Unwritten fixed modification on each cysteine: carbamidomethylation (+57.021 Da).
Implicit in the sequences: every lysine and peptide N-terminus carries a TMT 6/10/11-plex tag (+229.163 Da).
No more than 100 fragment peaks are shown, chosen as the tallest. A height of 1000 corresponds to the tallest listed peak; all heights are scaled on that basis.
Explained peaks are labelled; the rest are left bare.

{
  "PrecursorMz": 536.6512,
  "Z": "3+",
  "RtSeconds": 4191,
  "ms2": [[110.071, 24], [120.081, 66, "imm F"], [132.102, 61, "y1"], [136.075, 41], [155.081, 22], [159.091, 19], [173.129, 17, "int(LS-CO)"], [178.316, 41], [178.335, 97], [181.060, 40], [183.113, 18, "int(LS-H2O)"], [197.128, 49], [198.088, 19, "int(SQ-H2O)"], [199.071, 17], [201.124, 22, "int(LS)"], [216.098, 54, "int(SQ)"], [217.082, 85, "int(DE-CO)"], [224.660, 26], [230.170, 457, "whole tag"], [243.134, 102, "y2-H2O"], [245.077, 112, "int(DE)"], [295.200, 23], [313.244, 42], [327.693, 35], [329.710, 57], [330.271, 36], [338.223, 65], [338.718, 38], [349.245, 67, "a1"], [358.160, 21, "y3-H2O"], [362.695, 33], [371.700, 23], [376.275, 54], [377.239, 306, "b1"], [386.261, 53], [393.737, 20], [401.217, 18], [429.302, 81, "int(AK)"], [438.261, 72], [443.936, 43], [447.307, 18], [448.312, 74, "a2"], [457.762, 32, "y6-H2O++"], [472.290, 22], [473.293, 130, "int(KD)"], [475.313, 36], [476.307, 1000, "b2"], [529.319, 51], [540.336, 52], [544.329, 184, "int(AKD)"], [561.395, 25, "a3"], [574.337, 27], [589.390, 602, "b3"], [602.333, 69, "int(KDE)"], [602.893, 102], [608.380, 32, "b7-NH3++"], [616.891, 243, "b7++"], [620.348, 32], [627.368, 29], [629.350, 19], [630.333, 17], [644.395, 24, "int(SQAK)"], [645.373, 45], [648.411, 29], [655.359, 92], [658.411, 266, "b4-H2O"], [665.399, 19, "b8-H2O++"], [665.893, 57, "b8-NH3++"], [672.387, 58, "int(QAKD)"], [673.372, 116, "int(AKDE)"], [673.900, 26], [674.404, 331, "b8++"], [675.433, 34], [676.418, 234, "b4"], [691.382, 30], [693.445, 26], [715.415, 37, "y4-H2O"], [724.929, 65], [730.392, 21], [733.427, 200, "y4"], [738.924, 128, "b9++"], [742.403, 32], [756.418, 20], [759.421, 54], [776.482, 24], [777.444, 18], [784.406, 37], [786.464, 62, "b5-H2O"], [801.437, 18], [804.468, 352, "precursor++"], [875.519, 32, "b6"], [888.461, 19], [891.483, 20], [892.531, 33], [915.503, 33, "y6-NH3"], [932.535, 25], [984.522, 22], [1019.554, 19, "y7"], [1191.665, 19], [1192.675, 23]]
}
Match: FVLSQAKDEL
ID confidence: 99%
Also possible: none in contention
Modified residues: only the fixed ones
Share of listed intensity explained: 73%
Cleavages seen: 8 of 9
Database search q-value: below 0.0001
Protein: Thioredoxin domain-containing protein 5 (TXNDC5, Q8NBS9)
Taxon: Homo sapiens
Observed mass: 1606.932 Da
Order not shown by the fragments: Q5-A6

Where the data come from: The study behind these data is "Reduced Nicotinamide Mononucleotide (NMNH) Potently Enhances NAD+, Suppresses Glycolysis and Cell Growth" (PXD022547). Species: Homo sapiens. Proteins were cut into peptides with trypsin. MS/MS on Orbitrap Fusion Lumos, fragmentation by HCD.